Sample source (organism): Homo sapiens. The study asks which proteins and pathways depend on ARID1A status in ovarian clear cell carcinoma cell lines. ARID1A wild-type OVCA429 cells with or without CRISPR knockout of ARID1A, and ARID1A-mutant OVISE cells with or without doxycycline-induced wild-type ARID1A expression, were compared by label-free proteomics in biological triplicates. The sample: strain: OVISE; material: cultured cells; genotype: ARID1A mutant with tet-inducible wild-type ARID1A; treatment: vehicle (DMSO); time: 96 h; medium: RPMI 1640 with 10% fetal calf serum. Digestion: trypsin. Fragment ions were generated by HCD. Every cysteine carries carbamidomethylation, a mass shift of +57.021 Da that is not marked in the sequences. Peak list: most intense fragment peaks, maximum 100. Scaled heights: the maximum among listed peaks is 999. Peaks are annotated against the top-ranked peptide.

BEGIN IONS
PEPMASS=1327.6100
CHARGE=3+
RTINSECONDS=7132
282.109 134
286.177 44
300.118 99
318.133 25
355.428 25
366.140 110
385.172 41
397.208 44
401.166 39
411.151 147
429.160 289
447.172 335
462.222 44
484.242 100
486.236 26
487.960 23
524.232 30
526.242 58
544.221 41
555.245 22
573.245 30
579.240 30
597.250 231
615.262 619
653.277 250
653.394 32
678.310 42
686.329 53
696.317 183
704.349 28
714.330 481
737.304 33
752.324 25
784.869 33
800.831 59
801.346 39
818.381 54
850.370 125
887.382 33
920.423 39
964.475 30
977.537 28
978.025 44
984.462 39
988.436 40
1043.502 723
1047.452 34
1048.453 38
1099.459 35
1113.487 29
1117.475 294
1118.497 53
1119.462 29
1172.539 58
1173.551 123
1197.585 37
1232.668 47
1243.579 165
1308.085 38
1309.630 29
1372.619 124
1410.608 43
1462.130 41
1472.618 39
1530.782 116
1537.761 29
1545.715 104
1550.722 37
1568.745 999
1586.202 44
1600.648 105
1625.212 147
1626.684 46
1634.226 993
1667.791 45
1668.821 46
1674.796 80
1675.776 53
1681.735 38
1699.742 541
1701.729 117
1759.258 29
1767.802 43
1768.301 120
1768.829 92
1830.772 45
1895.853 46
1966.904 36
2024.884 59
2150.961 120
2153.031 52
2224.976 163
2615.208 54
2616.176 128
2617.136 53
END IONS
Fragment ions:
462.222 y(4)+
704.349 y(6)+ +IE
818.381 y(7)+ +N
1043.502 y(9)+ +PQ
1172.539 y(10)+ +E
1243.579 y(11)+ +A
1372.619 y(12)+ +E
1568.745 y(14)+ +PV
784.869 y(14)++
1667.791 y(15)+ +V
2615.208 y(23)+
1308.085 y(23)++
1634.226 y(29)++
1767.802 y(32)++ +PAV
318.133 b(3)+ +[Acetyl]-STS
447.172 b(4)+ +E
544.221 b(5)+ +P
615.262 b(6)+ +A
714.330 b(7)+ +V
1701.729 b(16)+
1830.772 b(17)+ +E
573.245 y(5)-H2O+
686.329 y(6)-H2O+
678.310 y(12)-NH3++
1550.722 y(14)-H2O+
1625.212 y(29)-H2O++
1674.796 y(30)-H2O++
300.118 b(3)-H2O+
429.160 b(4)-H2O+
597.250 b(6)-H2O+
696.317 b(7)-H2O+
385.172 int SEPA
397.208 int EPAV
524.232 int PPEEA
653.277 int PPEEAE
1768.301 y(32)++ isotope
ID: [Acetyl]-STSEPAVPPEEAEPHTEPEEQVPVEAEPQNIEDEAK, 90%
PTMs: acetylation on the N-terminus
Elemental formula: C169H258N42O69
Monoisotopic mass: 3979.7971 Da
Error: +2.8 ppm
Share of listed intensity explained: 62%
Bond coverage: 17 of 35
Taxon: Homo sapiens
Residues the ladder does not order: S1-S3, P8-E13, P14-T16, P18-Q21, P23-V24, P28-Q29, I31-E32, D33-K36